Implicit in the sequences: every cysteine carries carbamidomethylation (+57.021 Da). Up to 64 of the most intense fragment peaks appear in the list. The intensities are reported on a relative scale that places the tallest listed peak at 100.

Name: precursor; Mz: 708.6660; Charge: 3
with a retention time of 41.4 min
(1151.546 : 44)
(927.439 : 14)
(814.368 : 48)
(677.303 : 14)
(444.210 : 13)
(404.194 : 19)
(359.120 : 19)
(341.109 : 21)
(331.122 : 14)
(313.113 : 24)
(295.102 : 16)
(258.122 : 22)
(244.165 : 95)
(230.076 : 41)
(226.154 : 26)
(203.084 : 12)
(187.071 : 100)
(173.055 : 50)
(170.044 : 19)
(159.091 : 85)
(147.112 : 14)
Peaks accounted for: 187.071 = internal GE; 244.165 = y2; 159.091 = imm. W; 173.055 = b2; 814.368 = y6; 1151.546 = y9; 230.076 = b3; 226.154 = y2-18; 258.122 = internal AW; 341.109 = b4-18; 404.194 = y3; 359.120 = b4; 927.439 = y7; 677.303 = y5; 147.112 = y1; 331.122 = a4; 203.084 = internal MA
ID: GDGEIMAWISHIHCICPK [99%]
Calculated monoisotopic mass: 2122.9751 Da
Error: +0.5 ppm
Bonds covered: 10 of 17
Source protein: SLPTX11 (A0A646QDL6)
Observed mass: 2122.976 Da
Stretches of unproven order: G1-D2, I5-I9, S10-H11, C14-I15

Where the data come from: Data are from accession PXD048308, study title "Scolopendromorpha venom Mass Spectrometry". Cleavage enzyme: trypsin. The peptides were measured on Q Exactive HF.